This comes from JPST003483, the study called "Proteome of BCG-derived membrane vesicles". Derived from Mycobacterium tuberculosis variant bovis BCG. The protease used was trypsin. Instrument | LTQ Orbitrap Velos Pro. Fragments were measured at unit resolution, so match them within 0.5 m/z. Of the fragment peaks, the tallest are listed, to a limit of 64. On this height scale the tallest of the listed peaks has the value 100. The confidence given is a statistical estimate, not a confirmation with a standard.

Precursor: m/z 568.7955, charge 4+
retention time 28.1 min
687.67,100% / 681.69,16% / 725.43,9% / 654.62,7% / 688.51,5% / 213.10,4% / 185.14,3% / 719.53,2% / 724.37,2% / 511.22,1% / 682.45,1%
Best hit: VIVSAAHADRELASQTEAFEK (very likely)
PTMs: none | Formula: C98H158N28O34 | Calculated mass: 2271.1495 Da | Precursor mass error: +1.5 ppm | Intensity explained: 94% | Cleavages seen: 4 of 20 | Protein: UPF0603 protein Rv2345 (Rv2345, P9WFJ5) | Protein's organism: Mycobacterium tuberculosis | Precursor neutral mass: 2271.153 Da | Residues whose order the peaks leave open: S4-Q15, T16-K21
Fragment ions: 724.37 y6, 654.62 y18(3+), 687.67 y19(3+), 725.43 y20(3+), 213.10 b2, 185.14 a2, 681.69 y19-H2O(3+) or y19-NH3(3+)